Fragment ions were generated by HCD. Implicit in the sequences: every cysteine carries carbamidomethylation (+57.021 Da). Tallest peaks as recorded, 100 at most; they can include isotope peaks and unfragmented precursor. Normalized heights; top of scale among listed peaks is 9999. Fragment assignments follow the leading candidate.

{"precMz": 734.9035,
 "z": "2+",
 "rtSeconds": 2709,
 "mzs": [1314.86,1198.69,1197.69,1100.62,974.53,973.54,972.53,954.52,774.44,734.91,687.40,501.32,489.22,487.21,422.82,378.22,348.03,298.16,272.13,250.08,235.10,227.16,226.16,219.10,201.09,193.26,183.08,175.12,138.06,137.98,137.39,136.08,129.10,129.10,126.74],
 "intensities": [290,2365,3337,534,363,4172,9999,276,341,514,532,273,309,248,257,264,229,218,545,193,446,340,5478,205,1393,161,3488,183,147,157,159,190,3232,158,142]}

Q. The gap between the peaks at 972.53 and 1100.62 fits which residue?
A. A difference of 128.09 is observed; it matches lysine (K), residue mass 128.09.

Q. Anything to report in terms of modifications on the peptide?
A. Yes, modified as follows: acetylation on the N-terminus.

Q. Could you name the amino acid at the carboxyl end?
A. It is arginine (R).

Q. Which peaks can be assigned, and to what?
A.
175.12	y1+
501.32	y5+
687.40	y6+
774.44	y7+
972.53	y9+
1100.62	y10+
1197.69	y11+
201.09	b2+
272.13	b3+
954.52	y9-H2O+
183.08	b2-H2O+
734.91	prec++
226.16	int. PK
227.16	int. PK isotope
973.54	y9+ isotope
1198.69	y11+ isotope

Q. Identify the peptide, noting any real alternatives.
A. (ac)-SAAPKPTSWAAIAR (firm)

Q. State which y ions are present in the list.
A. y1, y5, y6, y7, y9, y10 and y11.